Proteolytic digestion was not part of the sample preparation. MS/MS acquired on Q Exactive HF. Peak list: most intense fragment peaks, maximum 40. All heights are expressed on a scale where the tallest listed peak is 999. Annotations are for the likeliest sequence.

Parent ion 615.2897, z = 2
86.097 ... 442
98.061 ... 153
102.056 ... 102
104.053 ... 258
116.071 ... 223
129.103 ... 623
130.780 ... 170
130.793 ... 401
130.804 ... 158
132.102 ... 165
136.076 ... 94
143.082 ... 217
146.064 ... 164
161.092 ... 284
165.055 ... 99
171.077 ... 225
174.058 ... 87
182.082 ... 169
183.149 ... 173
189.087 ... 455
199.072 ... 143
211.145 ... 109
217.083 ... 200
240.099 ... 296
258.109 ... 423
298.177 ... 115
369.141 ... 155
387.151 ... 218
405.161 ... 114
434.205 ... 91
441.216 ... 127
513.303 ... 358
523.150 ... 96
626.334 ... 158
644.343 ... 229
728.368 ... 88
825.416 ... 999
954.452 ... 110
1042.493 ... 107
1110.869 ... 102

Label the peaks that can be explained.
182.082 y1, 441.216 y3, 728.368 y6, 825.416 y7, 954.452 y8, 189.087 b2, 405.161 b4, 171.077 b2-H2O, 258.109 b3-H2O, 387.151 b4-H2O, 161.092 a2, 183.149 PL-CO internal, 199.072 SE-H2O internal, 211.145 PL internal, 217.083 SE internal, 298.177 PLS internal, 434.205 SSKM internal, 513.303 PLSSK internal, 644.343 PLSSKM internal, 86.097 imm(L/I), 102.056 imm(E), 104.053 imm(M), 136.076 imm(Y)

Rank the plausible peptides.
STSEPLSSKMY, probability 0.99